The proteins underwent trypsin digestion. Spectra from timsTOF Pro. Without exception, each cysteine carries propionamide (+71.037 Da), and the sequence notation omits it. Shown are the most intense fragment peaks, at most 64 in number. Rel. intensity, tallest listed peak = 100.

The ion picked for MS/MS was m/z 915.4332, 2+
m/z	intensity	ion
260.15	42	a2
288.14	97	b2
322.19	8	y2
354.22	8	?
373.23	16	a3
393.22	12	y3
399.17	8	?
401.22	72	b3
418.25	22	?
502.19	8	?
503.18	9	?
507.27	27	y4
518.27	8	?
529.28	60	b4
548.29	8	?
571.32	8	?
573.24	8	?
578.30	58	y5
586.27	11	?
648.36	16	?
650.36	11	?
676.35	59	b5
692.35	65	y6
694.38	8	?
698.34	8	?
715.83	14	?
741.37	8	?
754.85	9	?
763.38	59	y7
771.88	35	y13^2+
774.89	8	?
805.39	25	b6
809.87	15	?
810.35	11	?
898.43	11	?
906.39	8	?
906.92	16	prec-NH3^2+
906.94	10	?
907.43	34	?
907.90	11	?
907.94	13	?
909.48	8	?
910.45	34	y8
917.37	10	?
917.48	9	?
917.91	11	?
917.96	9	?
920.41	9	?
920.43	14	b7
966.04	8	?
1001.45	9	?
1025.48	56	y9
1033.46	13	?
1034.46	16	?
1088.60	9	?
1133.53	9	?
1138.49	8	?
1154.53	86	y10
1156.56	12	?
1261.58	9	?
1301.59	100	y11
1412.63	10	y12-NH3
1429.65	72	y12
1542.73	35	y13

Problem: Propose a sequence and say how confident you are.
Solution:
1) CLIQFEDFANANAFR (99%)

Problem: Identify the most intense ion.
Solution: m/z 1301.59 represents y11, namely the last 11 residues (FEDFANANAFR), charge 1+.

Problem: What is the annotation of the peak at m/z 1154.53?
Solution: That peak, m/z 1154.53, is y10: the last 10 residues (EDFANANAFR), charge 1+.

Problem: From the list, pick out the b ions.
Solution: b2, b3, b4, b5, b6 and b7.